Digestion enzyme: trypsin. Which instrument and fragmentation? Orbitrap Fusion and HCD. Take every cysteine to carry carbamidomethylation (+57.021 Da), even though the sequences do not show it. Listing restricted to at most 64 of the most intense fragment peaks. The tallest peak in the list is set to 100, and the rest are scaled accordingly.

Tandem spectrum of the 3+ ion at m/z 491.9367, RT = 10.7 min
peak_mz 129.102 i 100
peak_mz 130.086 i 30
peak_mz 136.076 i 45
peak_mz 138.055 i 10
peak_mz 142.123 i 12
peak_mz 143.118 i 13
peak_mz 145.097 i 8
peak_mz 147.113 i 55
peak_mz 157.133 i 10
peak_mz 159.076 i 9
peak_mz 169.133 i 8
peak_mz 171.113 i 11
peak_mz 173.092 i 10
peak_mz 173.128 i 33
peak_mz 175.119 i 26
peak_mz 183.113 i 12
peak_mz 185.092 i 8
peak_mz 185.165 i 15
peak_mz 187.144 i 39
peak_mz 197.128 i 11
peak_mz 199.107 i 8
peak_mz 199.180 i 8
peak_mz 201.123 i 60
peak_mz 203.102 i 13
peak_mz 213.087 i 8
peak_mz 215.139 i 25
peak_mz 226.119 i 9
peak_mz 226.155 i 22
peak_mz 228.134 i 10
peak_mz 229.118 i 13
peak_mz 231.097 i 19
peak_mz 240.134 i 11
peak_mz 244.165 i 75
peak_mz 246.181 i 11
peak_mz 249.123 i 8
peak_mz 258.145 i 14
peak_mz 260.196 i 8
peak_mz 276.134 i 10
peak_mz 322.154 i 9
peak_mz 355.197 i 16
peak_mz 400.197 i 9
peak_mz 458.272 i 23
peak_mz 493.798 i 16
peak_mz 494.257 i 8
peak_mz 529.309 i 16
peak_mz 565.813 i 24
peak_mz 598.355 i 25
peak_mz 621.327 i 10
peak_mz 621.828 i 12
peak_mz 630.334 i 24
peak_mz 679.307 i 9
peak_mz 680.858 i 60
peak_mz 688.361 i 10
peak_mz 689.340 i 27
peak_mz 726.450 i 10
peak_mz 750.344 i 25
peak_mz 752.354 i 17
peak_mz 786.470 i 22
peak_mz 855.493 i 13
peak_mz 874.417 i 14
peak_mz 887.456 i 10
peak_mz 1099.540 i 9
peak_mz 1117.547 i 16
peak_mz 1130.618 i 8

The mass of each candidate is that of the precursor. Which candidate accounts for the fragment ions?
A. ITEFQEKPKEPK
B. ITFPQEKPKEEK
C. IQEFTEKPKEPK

Candidate A.

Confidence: very strong
Peaks accounted for:
mz,ion
129.102,y(1)-H2O
130.086,y(1)-NH3
147.113,y(1)
187.144,a(2)
197.128,b(2)-H2O
215.139,b(2)
226.155,y(2)-H2O
244.165,y(2)
355.197,y(3)-H2O
565.813,y(9)++
598.355,y(5)
621.327,y(10)-H2O++
621.828,y(10)-H2O++ M+1
630.334,y(10)++
680.858,y(11)++
726.450,y(6)
855.493,y(7)
1130.618,y(9)